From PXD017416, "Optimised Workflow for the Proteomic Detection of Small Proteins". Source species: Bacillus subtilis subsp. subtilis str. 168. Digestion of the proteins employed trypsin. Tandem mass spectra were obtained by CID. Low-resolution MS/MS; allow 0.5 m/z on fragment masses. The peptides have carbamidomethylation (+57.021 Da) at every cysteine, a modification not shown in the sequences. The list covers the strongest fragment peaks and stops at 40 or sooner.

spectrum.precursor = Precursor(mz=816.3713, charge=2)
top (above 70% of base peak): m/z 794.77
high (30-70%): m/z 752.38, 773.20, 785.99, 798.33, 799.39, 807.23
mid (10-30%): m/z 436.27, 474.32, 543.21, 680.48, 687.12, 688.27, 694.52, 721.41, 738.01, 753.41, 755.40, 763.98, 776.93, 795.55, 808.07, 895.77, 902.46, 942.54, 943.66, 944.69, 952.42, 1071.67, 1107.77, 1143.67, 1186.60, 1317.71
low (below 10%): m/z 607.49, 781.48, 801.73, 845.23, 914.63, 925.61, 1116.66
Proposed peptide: EGQMDETFSK[Carbamyl]AAFK - 85%; none of these - 15%
PTMs: carbamylation on K10
Elemental formula: C70H106N18O25S
Calculated monoisotopic mass: 1630.7297 Da
Bond coverage: 7 of 13
Species: Bacillus subtilis
Fragment ions:
mz,ion
436.27,y4
543.21,b5-18
607.49,y5
694.52,y6
807.23,parent-18^2
942.54,y8
1071.67,y9
1186.60,y10
1317.71,y11